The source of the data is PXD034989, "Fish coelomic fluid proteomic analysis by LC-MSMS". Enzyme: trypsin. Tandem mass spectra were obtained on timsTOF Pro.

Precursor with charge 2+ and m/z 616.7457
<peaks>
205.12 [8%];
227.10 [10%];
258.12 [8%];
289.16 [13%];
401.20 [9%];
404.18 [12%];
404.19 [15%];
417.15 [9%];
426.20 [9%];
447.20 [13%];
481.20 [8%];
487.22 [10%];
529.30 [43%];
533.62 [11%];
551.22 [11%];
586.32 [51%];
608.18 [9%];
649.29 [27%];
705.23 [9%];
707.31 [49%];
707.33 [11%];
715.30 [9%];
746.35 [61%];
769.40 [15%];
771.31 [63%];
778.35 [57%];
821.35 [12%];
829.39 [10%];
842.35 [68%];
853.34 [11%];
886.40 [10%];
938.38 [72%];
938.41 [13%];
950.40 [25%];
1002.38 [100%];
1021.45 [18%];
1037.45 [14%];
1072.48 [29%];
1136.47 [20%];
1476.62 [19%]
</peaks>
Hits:
1. MVC[+57.0215]AGYM[+15.9949]DGGR, 0.99
Modifications: carbamidomethylation on C3 and oxidation on M7 | Molecular formula: C48H77N15O17S3 | Monoisotopic mass: 1231.4784 Da | Precursor mass error: -1.3 ppm | Intensity explained: 49% | Bond coverage: 6 of 10 | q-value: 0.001 | Order not fixed by the main ion series: M1-V2, G5-Y6, G9-R11
Assignments: [(289.16, "y3+"), (404.19, "y4+"), (487.22, "y5-CH4SO+"), (551.22, "y5+"), (707.31, "y7-CH4SO+"), (771.31, "y7+"), (778.35, "y8-CH4SO+"), (842.35, "y8+"), (938.38, "y9-CH4SO+"), (1002.38, "y9+"), (1037.45, "y10-CH4SO+")]